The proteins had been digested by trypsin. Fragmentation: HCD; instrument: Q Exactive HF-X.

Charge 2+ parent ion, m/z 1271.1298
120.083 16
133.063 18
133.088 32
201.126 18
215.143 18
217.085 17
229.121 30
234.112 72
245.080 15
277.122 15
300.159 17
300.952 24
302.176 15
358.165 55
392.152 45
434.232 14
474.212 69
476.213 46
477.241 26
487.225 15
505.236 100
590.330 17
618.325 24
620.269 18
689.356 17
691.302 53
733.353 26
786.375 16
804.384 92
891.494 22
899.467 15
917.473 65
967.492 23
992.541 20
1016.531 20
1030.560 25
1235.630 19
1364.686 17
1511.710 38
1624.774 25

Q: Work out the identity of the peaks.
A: 133.063 = y1+ | 234.112 = y2+ | 434.232 = y4+ | 891.494 = y8+ | 992.541 = y9+ | 1235.630 = y11+ | 1364.686 = y12+ | 1511.710 = y13+ | 229.121 = b2+ | 358.165 = b3+ | 505.236 = b4+ | 618.325 = b5+ | 733.353 = b6+ | 804.384 = b7+ | 917.473 = b8+ | 1030.560 = b9+ | 217.085 = y2-NH3+ | 487.225 = b4-H2O+ | 786.375 = b7-H2O+ | 899.467 = b8-H2O+ | 201.126 = a2+ | 477.241 = a4+ | 590.330 = a5+ | 215.143 = int. LT | 245.080 = int. DE | 277.122 = int. EF | 300.159 = int. IDA | 302.176 = int. SLT | 392.152 = int. DEF | 120.083 = immonium F

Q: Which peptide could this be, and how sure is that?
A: IDEFIDALIM(+15.99)EDQTSKLESLTN
Est. probability: 90%
Close rivals: none in contention

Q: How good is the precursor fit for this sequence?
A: The m/z calculates to 1271.1175, so the error is +9.7 ppm.

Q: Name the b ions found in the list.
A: b2, b3, b4, b5, b6, b7, b8 and b9.

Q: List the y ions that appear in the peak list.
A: y1, y2, y4, y8, y9, y11, y12 and y13.

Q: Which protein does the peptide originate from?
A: Peptide chain release factor 1 (prfA, A0A1D2KDG6, Brochothrix thermosphacta), residues 335 to 356.